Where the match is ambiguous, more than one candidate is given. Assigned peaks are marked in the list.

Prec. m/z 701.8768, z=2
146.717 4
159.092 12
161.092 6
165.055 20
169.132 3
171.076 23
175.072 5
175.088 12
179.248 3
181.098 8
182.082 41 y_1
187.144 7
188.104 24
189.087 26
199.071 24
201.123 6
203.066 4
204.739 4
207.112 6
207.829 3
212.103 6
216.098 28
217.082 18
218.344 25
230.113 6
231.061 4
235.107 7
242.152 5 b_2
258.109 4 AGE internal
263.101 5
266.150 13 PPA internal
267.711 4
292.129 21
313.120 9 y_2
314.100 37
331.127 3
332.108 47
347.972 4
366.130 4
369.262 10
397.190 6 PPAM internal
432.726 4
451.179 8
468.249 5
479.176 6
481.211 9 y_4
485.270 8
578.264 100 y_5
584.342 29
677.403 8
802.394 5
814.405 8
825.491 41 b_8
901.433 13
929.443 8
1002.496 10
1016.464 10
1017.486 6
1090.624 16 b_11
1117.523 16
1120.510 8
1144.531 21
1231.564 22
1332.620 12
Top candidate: LQKAGEVVPPAMY
ID confidence: 90%
Modifications: none; Molecular formula: C64H103N15O18S; Error: +4.6 ppm; Bonds covered: 5 of 12; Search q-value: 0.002; Protein match: MICOS complex subunit MIC13 (MICOS13, Q5XKP0)

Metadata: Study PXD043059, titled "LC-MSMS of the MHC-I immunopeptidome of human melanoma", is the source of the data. The origin of the sample is Homo sapiens. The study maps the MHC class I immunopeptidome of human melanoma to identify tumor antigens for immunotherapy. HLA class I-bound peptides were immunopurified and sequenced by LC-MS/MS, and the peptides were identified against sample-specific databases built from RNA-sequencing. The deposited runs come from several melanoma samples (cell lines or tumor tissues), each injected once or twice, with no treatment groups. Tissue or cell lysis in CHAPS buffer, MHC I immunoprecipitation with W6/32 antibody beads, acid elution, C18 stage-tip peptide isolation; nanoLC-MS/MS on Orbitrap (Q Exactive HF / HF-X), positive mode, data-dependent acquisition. Sample details: extract: MHC class I immunoprecipitated peptides. The experiment did not involve protease digestion of the sample.